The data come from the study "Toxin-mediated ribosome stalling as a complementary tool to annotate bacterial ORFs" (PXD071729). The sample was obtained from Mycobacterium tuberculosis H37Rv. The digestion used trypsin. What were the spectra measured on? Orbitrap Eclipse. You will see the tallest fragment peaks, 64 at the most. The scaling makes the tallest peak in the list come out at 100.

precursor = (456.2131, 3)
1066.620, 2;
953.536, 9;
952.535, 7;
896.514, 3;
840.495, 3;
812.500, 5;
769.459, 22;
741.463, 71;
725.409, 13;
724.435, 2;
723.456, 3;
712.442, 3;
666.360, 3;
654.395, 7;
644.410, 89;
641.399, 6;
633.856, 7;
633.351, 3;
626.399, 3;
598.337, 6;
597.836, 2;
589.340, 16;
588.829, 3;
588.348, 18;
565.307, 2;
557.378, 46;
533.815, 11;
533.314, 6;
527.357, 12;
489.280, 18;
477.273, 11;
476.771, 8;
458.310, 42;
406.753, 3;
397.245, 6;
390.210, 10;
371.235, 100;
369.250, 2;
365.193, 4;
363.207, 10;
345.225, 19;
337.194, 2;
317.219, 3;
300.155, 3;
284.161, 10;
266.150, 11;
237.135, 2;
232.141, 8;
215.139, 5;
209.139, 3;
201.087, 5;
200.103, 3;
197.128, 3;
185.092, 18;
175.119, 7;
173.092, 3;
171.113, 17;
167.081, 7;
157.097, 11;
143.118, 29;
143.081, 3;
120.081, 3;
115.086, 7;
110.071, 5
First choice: none found